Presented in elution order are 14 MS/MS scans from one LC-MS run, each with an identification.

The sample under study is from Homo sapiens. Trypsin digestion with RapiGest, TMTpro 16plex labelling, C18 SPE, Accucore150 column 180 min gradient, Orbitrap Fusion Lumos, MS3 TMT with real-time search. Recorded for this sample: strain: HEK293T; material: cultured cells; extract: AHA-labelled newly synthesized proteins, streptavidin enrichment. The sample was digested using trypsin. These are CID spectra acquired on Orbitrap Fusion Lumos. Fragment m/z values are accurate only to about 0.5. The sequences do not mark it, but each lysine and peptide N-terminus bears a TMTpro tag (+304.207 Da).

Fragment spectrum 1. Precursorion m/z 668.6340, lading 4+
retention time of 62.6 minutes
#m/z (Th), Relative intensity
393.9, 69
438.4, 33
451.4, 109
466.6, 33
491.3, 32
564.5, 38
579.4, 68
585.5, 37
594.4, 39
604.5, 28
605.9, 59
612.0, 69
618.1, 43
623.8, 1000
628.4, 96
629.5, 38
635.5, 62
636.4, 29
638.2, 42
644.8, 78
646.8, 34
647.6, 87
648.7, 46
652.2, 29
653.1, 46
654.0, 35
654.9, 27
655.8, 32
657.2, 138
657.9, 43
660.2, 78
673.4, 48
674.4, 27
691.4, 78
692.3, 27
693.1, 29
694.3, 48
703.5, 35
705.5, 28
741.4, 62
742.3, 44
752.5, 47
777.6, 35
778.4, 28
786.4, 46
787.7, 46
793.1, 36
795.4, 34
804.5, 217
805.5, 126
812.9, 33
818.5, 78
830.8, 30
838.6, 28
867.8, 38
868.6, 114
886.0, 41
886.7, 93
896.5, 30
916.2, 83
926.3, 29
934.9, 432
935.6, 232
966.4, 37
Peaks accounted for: 628.4 [y6], 741.4 [y7 +L], 934.9 [y17(2+)], 623.8 [y17(3+)], 604.5 [b3 +GLE], 691.4 [b4 +S], 804.5 [b5 +L], 451.4 [b6(2+) +P], 629.5 [y6+i], 692.3 [b4+i], 805.5 [b5+i]
Top candidate: GLESLPPLRPQQNPVLPVAGER 90%
Modifications: only the fixed ones
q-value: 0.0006
Measured neutral mass: 2670.507 Da

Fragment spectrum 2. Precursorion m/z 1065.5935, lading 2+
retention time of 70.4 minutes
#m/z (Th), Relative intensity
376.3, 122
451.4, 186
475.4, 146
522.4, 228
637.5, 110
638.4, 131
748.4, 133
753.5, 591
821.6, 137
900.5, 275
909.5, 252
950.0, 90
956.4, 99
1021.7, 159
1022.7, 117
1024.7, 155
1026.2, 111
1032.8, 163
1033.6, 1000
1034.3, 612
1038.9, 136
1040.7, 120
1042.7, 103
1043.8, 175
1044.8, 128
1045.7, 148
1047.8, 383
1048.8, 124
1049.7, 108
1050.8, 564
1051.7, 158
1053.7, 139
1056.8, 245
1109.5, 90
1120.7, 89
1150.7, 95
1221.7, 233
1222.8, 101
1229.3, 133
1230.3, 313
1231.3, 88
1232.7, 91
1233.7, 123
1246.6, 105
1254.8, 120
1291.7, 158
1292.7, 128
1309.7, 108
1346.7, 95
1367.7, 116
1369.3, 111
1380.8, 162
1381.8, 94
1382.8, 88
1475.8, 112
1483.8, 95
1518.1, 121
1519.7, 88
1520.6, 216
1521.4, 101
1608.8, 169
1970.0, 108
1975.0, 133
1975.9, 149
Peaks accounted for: 451.4 [y1 +K], 522.4 [y2 +A], 637.5 [y3 +D], 821.6 [y5 +AL], 1021.7 [y7 +TV], 1150.7 [y8 +E], 1221.7 [y9 +A], 1483.8 [y11 +FD], 909.5 [b5], 1109.5 [b7 +AE], 1309.7 [b9 +TV], 1380.8 [b10 +A], 1608.8 [b12 +LD], 1291.7 [b9-H2O], 1475.8 [b11-H2O], 1056.8 [parent-H2O(2+)], 1022.7 [y7+i], 1222.8 [y9+i], 1381.8 [b10+i]
Top candidate: QTLFDAETVALDAK 99%
Modifications: only the fixed ones
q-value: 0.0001
Measured neutral mass: 2129.172 Da

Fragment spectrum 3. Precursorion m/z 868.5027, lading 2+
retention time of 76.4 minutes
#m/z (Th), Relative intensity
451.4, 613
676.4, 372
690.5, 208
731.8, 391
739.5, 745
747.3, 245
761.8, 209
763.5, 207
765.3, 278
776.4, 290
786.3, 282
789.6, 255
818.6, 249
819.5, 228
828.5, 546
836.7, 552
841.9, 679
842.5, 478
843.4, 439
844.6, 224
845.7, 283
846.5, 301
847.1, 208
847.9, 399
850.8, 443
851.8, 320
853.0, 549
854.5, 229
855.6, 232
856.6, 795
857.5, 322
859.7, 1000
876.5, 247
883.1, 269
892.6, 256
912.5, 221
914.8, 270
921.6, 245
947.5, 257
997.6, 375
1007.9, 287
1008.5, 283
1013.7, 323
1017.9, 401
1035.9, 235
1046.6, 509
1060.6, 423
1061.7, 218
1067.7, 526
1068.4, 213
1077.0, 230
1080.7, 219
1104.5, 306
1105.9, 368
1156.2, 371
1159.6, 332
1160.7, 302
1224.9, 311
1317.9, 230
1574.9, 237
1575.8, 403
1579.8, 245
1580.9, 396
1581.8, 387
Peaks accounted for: 676.4 [y6], 789.6 [y7 +L], 1046.6 [y10 +SGI], 1159.6 [y11 +I], 1317.9 [y13 +TG], 690.5 [b4], 947.5 [b7 +SGI], 1060.6 [b8 +L], 859.7 [parent-H2O(2+)], 1061.7 [b8+i], 1160.7 [y11+i]
Top candidate: NTGISGILPGSLFR 90%
Modifications: only the fixed ones
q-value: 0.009
Measured neutral mass: 1734.991 Da

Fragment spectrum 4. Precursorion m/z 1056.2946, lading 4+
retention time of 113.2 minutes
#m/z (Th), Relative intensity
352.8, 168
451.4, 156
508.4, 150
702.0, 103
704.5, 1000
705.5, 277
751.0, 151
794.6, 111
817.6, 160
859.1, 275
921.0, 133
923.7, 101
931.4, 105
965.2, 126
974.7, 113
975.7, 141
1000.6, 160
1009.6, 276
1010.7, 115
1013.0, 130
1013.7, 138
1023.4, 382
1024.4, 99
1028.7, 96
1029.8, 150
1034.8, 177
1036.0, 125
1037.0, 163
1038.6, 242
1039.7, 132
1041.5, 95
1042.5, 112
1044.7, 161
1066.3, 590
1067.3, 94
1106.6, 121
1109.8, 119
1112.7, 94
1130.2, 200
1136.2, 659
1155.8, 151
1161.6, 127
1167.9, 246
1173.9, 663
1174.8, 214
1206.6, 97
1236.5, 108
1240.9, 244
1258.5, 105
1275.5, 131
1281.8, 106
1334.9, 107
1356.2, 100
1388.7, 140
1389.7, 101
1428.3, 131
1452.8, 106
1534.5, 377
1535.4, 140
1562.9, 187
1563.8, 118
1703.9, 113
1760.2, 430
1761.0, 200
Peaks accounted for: 451.4 [y1 +K], 508.4 [y2 +G], 704.5 [y4 +PV], 352.8 [y4(2+)], 817.6 [y5 +L], 1155.8 [y9], 751.0 [b10(2+)], 794.6 [b11(2+) +S], 859.1 [b12(2+) +E], 923.7 [b13(2+) +E], 1009.6 [b15(2+) +TA], 1066.3 [b16(2+) +I], 1109.8 [b17(2+) +S], 1240.9 [b19(2+) +DF], 1334.9 [b21(2+) +ST], 1534.5 [b25(2+)], 1562.9 [b26(2+) +G], 1760.2 [b30(2+)], 705.5 [y4+i]
Top candidate: EETSHIEELQSEETAISDFSTGENVGPLALPVGK 90%
Modifications: only the fixed ones
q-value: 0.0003
Measured neutral mass: 4221.149 Da

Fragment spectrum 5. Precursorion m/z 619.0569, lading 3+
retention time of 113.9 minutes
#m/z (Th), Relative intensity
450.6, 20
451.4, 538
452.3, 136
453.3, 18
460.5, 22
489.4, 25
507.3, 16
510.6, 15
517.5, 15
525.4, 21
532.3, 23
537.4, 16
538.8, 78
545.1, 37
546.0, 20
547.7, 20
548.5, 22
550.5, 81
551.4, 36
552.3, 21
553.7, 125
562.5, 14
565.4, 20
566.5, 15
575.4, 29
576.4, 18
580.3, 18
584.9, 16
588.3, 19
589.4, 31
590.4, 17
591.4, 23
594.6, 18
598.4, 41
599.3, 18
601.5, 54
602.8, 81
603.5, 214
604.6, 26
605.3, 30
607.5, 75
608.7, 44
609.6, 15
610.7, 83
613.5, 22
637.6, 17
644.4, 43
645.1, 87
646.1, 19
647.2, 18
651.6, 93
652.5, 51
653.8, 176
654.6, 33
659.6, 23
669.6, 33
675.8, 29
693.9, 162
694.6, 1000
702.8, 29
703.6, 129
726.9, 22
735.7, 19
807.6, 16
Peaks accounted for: 451.4 [y1 +K], 550.5 [y2 +V], 651.6 [y3 +T], 659.6 [b4], 553.7 [b8(2+)], 602.8 [b9(2+) +V], 653.8 [b10(2+) +T], 452.3 [y1+i], 551.4 [y2+i], 652.5 [y3+i]
Top candidate: LGAIFLEGVTVK 98%
Modifications: only the fixed ones
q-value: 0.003
Measured neutral mass: 1854.149 Da

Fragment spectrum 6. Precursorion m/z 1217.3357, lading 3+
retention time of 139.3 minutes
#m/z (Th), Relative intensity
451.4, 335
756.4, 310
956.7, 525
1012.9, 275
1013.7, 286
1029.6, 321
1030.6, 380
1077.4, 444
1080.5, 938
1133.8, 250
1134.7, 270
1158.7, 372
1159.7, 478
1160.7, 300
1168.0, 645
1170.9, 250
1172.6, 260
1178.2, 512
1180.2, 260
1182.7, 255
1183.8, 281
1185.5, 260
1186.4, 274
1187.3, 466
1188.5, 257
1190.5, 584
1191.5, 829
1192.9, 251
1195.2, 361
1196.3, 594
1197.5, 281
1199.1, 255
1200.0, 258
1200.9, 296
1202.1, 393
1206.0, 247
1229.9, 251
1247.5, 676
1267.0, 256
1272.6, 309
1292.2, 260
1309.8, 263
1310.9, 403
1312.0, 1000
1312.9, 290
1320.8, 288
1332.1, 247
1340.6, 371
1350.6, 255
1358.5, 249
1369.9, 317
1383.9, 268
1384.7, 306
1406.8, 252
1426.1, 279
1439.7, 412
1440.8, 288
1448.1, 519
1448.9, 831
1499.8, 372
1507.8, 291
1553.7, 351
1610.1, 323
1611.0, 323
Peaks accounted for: 756.4 [y6], 1029.6 [y9 +GSE], 1158.7 [y10 +E], 1384.7 [y12 +LI], 1200.0 [y22(2+)], 1012.9 [b14(2+)], 1133.8 [b16(2+) +QN], 1190.5 [b17(2+) +L], 1448.1 [b22(2+)], 1134.7 [y21-H2O(2+)]
Top candidate: KADLNTITESSAALQNLIEGSEPILEER 90%
Modifications: only the fixed ones
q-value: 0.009
Measured neutral mass: 3648.985 Da

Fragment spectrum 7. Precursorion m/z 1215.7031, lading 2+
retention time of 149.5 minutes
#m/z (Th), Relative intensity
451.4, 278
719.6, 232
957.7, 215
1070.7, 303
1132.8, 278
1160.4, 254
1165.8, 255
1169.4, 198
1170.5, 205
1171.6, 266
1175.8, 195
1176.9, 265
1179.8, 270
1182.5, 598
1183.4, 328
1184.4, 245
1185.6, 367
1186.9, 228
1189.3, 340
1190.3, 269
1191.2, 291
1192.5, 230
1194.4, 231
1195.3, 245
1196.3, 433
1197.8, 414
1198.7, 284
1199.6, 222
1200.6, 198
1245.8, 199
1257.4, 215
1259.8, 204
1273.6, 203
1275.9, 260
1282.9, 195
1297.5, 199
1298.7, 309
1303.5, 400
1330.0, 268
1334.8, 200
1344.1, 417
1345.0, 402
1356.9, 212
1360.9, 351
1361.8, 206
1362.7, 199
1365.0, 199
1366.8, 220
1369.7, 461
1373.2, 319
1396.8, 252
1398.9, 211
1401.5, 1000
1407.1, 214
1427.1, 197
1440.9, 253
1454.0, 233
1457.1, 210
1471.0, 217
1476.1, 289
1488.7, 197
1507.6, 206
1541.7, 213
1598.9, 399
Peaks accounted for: 451.4 [y1 +K], 957.7 [y5], 1070.7 [y6 +I], 1185.6 [y7 +D], 1298.7 [y8 +L], 1369.7 [y9 +A], 1440.9 [y10 +A], 1598.9 [y12 +GT], 719.6 [b4], 1132.8 [b9], 1245.8 [b10 +L], 1360.9 [b11 +D], 1361.8 [b11+i]
Top candidate: SDVLLGTAALDIYETLK 99%
Modifications: only the fixed ones
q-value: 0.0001
Measured neutral mass: 2429.392 Da

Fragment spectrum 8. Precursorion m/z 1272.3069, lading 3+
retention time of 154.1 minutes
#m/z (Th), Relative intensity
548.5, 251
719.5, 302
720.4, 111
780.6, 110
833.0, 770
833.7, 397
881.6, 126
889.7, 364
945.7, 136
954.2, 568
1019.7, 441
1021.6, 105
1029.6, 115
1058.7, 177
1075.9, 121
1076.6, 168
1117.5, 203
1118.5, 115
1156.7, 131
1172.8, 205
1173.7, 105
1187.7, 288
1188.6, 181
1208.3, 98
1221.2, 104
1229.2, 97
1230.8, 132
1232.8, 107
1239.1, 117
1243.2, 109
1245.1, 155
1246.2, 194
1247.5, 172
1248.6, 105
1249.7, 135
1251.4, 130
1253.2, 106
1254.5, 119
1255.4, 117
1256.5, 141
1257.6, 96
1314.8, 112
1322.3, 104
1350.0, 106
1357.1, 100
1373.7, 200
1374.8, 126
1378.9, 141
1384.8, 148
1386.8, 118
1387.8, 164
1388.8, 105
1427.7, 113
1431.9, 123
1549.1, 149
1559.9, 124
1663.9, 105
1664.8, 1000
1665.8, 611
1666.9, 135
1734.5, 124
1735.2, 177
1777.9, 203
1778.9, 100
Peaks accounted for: 548.5 [y2 +PK], 1021.6 [y6], 1249.7 [y8 +DL], 1664.8 [y12], 833.0 [y12(2+)], 1777.9 [y13 +I], 889.7 [y13(2+)], 1314.8 [y19(2+)], 1549.1 [y23(2+)], 719.5 [b4], 1058.7 [b7 +PEI], 1187.7 [b8 +E], 1373.7 [b9 +W], 1559.9 [b10 +W], 1019.7 [b14(2+)], 954.2 [b13-H2O(2+)], 1172.8 [b17-H2O(2+)], 720.4 [b4+i], 1188.6 [b8+i], 1374.8 [b9+i], 1665.8 [y12+i], 1778.9 [y13+i]
Top candidate: EGDIPEIEWWDSYIIPNGFDLTEENPK 90%
Modifications: only the fixed ones
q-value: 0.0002
Measured neutral mass: 3813.899 Da

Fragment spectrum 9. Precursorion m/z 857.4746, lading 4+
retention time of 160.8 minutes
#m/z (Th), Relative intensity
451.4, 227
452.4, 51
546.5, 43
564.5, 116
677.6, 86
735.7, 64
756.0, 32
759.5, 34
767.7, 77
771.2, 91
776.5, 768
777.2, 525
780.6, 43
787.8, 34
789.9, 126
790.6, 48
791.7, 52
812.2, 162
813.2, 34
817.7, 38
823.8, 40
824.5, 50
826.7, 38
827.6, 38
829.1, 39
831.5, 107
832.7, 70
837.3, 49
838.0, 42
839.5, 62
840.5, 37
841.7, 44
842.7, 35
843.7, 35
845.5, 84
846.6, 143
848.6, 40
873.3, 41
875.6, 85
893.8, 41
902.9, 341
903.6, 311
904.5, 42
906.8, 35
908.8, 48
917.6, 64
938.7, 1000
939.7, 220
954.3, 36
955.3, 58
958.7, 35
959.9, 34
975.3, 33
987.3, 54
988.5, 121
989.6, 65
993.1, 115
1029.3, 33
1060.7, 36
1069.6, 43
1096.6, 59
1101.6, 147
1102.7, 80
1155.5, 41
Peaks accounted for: 451.4 [y1 +K], 564.5 [y2 +L], 677.6 [y3 +I], 776.5 [y4 +V], 812.2 [y13(2+)], 789.9 [b12(2+)], 846.6 [b13(2+) +L], 902.9 [b14(2+) +L], 938.7 [b15(2+) +A], 452.4 [y1+i]
Top candidate: AGLGPGDFDWEELLAPPAPGQDLVILK 90%
Modifications: only the fixed ones
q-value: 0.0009
Measured neutral mass: 3425.869 Da

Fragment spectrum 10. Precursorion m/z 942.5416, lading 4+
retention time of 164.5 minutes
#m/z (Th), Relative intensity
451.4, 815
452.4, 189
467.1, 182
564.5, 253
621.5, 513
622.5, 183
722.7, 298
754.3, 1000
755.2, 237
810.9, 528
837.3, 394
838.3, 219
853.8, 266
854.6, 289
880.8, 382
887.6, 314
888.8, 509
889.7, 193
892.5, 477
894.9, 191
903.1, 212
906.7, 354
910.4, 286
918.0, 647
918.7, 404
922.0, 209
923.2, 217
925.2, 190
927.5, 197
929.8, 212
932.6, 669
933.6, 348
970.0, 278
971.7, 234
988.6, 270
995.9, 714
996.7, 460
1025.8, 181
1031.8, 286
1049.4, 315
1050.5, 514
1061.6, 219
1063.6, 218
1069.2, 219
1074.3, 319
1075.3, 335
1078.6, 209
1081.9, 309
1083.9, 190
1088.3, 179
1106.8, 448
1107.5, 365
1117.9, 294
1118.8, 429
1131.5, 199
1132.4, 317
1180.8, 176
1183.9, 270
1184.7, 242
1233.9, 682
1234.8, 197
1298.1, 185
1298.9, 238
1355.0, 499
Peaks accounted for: 451.4 [y1 +K], 564.5 [y2 +I], 621.5 [y3 +G], 722.7 [y4 +T], 932.6 [y6 +PI], 467.1 [y6(2+)], 837.3 [y13(2+)], 880.8 [y14(2+) +S], 1131.5 [y19(2+)], 1180.8 [y20(2+) +V], 887.6 [b6], 988.6 [b7 +T], 1183.9 [b20(2+)], 1298.1 [b22(2+) +VE], 452.4 [y1+i], 622.5 [y3+i], 933.6 [y6+i]
Top candidate: NAQVAVTQYQVLSSTLSSALVELQPITGIK 90%
Modifications: only the fixed ones
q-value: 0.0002
Measured neutral mass: 3766.137 Da

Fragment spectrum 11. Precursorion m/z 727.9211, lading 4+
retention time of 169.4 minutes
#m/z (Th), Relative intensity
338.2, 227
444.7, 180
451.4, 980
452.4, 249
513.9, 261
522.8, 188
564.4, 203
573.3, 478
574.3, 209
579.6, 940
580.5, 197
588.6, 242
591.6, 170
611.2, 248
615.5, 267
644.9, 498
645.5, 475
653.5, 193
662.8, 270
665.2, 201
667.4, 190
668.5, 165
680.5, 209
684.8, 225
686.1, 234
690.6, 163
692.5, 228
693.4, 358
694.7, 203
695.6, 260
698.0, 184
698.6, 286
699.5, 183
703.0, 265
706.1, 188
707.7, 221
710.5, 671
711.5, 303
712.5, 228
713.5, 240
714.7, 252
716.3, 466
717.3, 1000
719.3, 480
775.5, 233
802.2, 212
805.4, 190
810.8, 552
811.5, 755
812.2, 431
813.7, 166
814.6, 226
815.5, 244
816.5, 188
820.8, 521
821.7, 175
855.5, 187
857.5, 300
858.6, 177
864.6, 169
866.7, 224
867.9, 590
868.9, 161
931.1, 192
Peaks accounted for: 573.3 [y5], 815.5 [y7 +EL], 698.6 [y13(2+)], 810.8 [y15(2+) +PQ], 867.9 [y16(2+) +L], 775.5 [b4], 864.6 [b13(2+)], 574.3 [y5+i]
Top candidate: DLELLSSLLPQLTGPVLELPEATR 90%
Modifications: only the fixed ones
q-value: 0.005
Measured neutral mass: 2907.655 Da

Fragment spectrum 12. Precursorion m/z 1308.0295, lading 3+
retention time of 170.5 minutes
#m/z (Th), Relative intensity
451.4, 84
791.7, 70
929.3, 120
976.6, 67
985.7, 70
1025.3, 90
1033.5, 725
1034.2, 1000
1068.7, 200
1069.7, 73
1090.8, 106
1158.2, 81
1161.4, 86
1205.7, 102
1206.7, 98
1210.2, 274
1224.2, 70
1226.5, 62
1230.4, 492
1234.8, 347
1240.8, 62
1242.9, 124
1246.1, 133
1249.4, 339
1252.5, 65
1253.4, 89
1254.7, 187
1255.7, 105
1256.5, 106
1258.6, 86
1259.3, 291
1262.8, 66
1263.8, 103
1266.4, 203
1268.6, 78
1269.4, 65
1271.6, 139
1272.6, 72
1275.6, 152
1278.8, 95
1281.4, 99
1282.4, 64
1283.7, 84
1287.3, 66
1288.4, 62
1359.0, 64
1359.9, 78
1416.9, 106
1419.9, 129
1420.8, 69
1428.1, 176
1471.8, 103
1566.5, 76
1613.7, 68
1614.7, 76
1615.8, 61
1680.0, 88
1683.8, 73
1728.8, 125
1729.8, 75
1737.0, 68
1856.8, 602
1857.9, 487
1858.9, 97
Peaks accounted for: 451.4 [y1 +K], 791.7 [y4 +NLL], 1090.8 [y6 +WL], 1205.7 [y7 +D], 1419.9 [y9 +VD], 1033.5 [y15(2+)], 1428.1 [y22(2+)], 1068.7 [b7], 1254.7 [b8 +W], 1613.7 [b11 +PFD], 1728.8 [b12 +D], 1856.8 [b14 +GA], 929.3 [b14(2+)], 1252.5 [b20(2+)], 1416.9 [b23(2+) +VDD], 1566.5 [b25(2+) +WL], 1680.0 [b27(2+) +NL], 1069.7 [b7+i], 1206.7 [y7+i], 1255.7 [b8+i], 1420.8 [y9+i], 1729.8 [b12+i], 1857.9 [b14+i]
Top candidate: EGIHVLDWPFDDGAPPPNQIVDDWLNLLK 90%
Modifications: only the fixed ones
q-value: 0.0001
Measured neutral mass: 3921.067 Da

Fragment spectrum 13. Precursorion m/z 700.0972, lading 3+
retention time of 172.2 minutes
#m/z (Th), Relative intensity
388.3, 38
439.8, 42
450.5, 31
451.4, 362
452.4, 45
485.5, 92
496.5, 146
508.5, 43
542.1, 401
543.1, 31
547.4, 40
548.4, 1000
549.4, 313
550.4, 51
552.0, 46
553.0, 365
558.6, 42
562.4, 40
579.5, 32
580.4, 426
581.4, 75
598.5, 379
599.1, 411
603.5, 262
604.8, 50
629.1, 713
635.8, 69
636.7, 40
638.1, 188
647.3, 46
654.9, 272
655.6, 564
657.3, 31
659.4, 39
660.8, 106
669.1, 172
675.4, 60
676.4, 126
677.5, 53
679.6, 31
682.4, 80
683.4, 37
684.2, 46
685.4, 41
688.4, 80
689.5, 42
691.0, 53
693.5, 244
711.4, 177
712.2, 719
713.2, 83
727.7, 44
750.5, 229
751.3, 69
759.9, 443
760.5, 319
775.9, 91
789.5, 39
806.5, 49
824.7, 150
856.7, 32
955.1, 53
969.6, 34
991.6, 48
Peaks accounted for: 451.4 [y1 +K], 580.4 [y2 +E], 693.5 [y3 +I], 806.5 [y4 +L], 679.6 [b3 +NFI], 991.6 [b6 +QAI], 496.5 [b6(2+)], 553.0 [b7(2+) +L], 603.5 [b8(2+) +T], 759.9 [b11(2+) +SLI], 824.7 [b12(2+) +E], 562.4 [y2-H2O], 676.4 [y3-NH3], 548.4 [b2-H2O], 452.4 [y1+i], 549.4 [b2-H2O+i], 581.4 [y2+i], 677.5 [y3-NH3+i]
Top candidate: NFIQAILTSLIEK 98%
Modifications: only the fixed ones
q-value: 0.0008
Measured neutral mass: 2097.270 Da

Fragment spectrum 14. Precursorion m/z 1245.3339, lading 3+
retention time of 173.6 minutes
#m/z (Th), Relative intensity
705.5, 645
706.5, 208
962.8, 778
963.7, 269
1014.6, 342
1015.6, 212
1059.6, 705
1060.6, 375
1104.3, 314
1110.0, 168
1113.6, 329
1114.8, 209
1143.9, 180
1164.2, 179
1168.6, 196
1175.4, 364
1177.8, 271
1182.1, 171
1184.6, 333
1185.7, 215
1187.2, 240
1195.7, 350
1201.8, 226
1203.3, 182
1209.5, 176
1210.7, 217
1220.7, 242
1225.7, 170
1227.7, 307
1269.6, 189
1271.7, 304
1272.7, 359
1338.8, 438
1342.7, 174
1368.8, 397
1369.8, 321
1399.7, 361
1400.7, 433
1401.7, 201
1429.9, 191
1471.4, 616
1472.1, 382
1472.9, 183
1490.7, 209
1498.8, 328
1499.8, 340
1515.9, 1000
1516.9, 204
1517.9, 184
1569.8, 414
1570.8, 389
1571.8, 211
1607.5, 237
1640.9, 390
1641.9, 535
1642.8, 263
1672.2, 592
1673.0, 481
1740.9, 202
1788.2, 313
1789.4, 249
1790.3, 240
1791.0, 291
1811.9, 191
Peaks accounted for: 1014.6 [y8], 1113.6 [y9 +V], 1184.6 [y10 +A], 1271.7 [y11 +S], 1399.7 [y12 +Q], 1498.8 [y13 +V], 1569.8 [y14 +A], 1640.9 [y15 +A], 1672.2 [y31(2+)], 705.5 [b4], 1059.6 [b7 +PQE], 1269.6 [b9 +PL], 1368.8 [b10 +V], 706.5 [b4+i], 1015.6 [y8+i], 1060.6 [b7+i], 1114.8 [y9+i], 1185.7 [y10+i], 1369.8 [b10+i], 1499.8 [y13+i], 1570.8 [y14+i]
Top candidate: SPSEPQEPLVQDLQAAVAAVQSAVHELLEFAR 90%
Modifications: only the fixed ones
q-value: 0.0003
Measured neutral mass: 3732.980 Da